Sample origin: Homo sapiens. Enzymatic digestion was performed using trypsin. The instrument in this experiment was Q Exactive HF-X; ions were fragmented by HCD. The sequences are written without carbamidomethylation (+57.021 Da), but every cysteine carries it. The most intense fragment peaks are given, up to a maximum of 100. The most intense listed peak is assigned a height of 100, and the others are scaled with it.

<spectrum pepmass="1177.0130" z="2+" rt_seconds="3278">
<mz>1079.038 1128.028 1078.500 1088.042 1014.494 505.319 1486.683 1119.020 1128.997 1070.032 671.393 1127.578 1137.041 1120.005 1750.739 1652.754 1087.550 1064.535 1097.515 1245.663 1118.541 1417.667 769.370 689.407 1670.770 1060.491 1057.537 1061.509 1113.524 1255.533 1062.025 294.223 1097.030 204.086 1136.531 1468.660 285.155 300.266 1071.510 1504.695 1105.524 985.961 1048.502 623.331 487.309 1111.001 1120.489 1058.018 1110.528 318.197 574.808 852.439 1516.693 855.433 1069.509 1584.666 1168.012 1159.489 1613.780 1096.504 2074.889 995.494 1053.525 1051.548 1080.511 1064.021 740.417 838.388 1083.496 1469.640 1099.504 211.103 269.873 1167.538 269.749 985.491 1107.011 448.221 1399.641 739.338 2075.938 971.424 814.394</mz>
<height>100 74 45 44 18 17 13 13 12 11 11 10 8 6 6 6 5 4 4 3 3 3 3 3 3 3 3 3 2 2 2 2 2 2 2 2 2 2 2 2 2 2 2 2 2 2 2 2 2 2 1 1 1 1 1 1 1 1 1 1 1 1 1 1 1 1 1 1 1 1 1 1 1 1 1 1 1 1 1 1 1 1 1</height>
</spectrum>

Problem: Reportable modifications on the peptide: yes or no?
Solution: Reportable modification: yes; a heavy SILAC label on R11, phosphorylation on S12, phosphorylation on S14 and a heavy SILAC label on R18.

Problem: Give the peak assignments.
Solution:
* 294.223 = y2
* 505.319 = y4
* 769.370 = y6
* 285.155 = b3
* 448.221 = b4
* 739.338 = b6
* 1255.533 = b10
* 1417.667 = b11
* 1584.666 = b12
* 487.309 = y4-H2O
* 671.393 = y6-H3PO4
* 838.388 = y7-H3PO4
* 1516.693 = y12-H3PO4
* 985.961 = y15-H3PO4++
* 1099.504 = y17-H3PO4++
* 971.424 = b8-H2O
* 1399.641 = b11-H2O
* 1486.683 = b12-H3PO4
* 1750.739 = b14-H3PO4
* 2074.889 = b17-H3PO4
* 1128.028 = parent-H3PO4++
* 1168.012 = parent-H2O++

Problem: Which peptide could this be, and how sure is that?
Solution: GNIYYQSYEHR(+6)S(ph)PS(ph)PNIR(+6) (98%)

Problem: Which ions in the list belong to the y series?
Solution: y2, y4 and y6.